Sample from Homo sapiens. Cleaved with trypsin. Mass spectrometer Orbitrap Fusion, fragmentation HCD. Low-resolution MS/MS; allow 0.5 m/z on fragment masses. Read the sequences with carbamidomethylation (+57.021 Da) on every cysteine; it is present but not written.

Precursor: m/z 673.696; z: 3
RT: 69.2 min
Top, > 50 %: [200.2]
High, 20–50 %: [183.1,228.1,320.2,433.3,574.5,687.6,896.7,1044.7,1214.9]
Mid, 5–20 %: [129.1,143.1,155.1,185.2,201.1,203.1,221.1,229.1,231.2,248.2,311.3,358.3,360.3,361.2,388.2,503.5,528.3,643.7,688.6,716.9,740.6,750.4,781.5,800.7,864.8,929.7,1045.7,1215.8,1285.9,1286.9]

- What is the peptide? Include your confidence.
  NLTEEM(ox)AGLDEIIAK(me)LTK (confidence 90%)

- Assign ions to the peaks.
  y2 +TK 248.2, y4 +K(me)L 503.5, y5 +A 574.5, y6 +I 687.6, y7 +I 800.7, y8 +E 929.7, y9 +D 1044.7, y11 +GL 1214.9, y12 +A 1285.9, y12 2+ 643.7, y13 2+ +M(ox) 716.9, y14 2+ +E 781.5, y16 2+ +TE 896.7, b2 +NL 228.1, y1-H2O 129.1, y2-NH3 231.2, b3-H2O 311.3, a2 200.2, y6 M+1 688.6, y9 M+1 1045.7, y11 M+1 1215.8, y12 M+1 1286.9

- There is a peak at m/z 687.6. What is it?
  The peak at m/z 687.6 belongs to y6, i.e. the last 6 residues (IAKLTK), charge 1+.

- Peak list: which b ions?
  b2.

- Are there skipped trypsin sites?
  No.

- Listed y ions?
  y2, y4, y5, y6, y7, y8, y9, y11, y12, y13, y14 and y16.